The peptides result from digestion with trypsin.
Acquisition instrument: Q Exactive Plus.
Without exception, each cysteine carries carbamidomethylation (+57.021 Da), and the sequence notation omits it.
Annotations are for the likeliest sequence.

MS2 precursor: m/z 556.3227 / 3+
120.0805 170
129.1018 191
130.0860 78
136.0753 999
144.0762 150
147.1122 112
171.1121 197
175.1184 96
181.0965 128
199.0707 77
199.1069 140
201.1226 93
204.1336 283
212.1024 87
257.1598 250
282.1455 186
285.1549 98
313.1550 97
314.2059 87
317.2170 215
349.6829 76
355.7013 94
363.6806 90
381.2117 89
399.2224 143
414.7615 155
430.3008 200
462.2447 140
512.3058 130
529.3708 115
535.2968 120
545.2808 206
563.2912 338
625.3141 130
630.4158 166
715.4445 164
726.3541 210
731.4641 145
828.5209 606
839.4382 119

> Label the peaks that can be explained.
147.1122  y1 +K
204.1336  y2 +G
317.2170  y3 +L
430.3008  y4 +L
529.3708  y5 +V
630.4158  y6 +T
731.4641  y7 +T
828.5209  y8 +P
414.7615  y8++
199.1069  b2 +TP
563.2912  b5 +NLH
726.3541  b6 +Y
363.6806  b6++
839.4382  b7 +L
129.1018  y1-H2O
130.0860  y1-NH3
181.0965  b2-H2O
545.2808  b5-H2O
171.1121  a2
285.1549  a3
535.2968  a5
201.1226  internal TV
212.1024  internal PN
314.2059  internal TVL
399.2224  internal PTTV
462.2447  internal PNLH
512.3058  internal PTTVL
136.0753  immonium Y

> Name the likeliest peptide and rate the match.
1. TPNLHYLPTTVLLGK, near certain, 99%

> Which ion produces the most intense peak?
m/z 136.0753 is due to immonium Y, that is, the immonium ion of tyrosine.

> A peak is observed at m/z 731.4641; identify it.
The peak at m/z 731.4641 belongs to y7, i.e. the last 7 residues (TTVLLGK), charge 1+.

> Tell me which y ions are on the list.
y1, y2, y3, y4, y5, y6, y7 and y8.